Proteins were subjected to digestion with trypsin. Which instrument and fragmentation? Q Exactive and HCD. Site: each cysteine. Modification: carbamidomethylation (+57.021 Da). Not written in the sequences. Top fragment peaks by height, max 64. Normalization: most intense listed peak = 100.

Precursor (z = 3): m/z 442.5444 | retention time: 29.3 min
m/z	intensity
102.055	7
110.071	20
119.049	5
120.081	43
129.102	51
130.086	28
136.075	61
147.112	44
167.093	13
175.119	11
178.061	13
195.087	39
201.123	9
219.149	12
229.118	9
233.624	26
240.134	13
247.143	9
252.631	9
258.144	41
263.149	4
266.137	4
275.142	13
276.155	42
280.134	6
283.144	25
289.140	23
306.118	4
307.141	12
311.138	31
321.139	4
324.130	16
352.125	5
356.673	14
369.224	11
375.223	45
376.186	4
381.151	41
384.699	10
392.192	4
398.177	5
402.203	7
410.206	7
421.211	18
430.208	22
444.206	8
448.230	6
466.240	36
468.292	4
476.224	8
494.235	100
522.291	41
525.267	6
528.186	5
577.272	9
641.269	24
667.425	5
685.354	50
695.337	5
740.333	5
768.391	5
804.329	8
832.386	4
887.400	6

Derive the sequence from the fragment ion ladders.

For the precursor at m/z 442.5444 in charge state 3+, the neutral mass is 1324.611 Da.

y ions in order from the C-terminus, measured from water plus a proton (19.018):
y1 147.112: +128.094 = K
y2 276.155: +129.043 = E
y3 375.223: +99.068 = V
y4 522.291: +147.068 = F
y5 685.354: +163.063 = Y
y6 832.386: +147.032 = M(+15.99)
Mass difference, last y ion to MH+: 493.23 = an unread stretch

Stepping through the b ions from the N-terminus, beginning from a proton (1.007):
b2 195.087: +194.080 = a gap (could be G + H, in either order)
b3 324.130: +129.043 = E
b4 381.151: +57.021 = G
b5 494.235: +113.084 = L/I
b6 641.269: +147.034 = M(+15.99)
b7 804.329: +163.060 = Y

Result: <gap 194.080>EGLM[+15.9949]YFVEK, incomplete where a mass is shown. I and L are not distinguished.

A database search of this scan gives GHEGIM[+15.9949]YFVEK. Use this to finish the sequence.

- GH: calculated 194.080, observed 194.080
Calculated mass 1324.612 Da; observed 1324.611 Da.

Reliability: confident, 99%
What each peak is: y1 (147.112), y2 (276.155), y3 (375.223), y4 (522.291), y5 (685.354), y6 (832.386), b2 (195.087), b3 (324.130), b4 (381.151), b5 (494.235), b6 (641.269), b6^2+ (321.139), b7 (804.329), y1-H2O (129.102), y1-NH3 (130.086), y2-H2O (258.144), y6-CH4SO (768.391), b3-H2O (306.118), b5-H2O (476.224), b6-CH4SO (577.272), b7-CH4SO (740.333), b8-CH4SO (887.400), a2 (167.093), a5 (466.240), prec-CH4SO^3+ (421.211), internal-VE-CO (201.123), internal-FV-CO (219.149), internal-VE (229.118), internal-FV (247.143), internal-YF-CO (283.144), internal-YF (311.138), internal-FVE (376.186), internal-YFV (410.206), imm(E) (102.055), imm(H) (110.071), imm(F) (120.081), imm(Y) (136.075)